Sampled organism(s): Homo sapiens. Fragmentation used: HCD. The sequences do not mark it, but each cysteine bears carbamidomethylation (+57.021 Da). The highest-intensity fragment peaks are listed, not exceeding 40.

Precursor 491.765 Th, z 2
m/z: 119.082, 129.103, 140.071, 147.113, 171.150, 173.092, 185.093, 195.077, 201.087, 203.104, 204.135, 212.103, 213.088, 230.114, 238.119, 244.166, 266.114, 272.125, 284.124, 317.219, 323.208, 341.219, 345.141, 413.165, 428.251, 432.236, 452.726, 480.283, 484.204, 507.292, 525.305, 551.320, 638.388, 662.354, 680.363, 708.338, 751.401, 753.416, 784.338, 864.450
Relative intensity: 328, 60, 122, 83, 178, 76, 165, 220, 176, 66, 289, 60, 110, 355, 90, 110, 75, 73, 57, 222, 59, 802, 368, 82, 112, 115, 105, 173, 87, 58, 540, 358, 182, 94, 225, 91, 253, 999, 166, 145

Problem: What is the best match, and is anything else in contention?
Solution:
#1 TQDLPSPPK (confidence 99%)

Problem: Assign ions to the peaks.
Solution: 147.113 -> y1+ +K, 244.166 -> y2+ +P, 341.219 -> y3+ +P, 428.251 -> y4+ +S, 525.305 -> y5+ +P, 638.388 -> y6+ +L, 753.416 -> y7+ +D, 230.114 -> b2+ +TQ, 345.141 -> b3+ +D, 129.103 -> y1-H2O+, 323.208 -> y3-H2O+, 507.292 -> y5-H2O+, 864.450 -> y8-NH3+, 432.236 -> y8-H2O++, 212.103 -> b2-H2O+, 213.088 -> b2-NH3+, 185.093 -> internal-PS

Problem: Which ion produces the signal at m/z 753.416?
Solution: m/z: 753.416 | Ion: y7+ | Description: the last 7 residues (DLPSPPK), charge 1+

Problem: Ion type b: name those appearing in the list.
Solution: b2 and b3.

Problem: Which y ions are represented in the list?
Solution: y1, y2, y3, y4, y5, y6 and y7.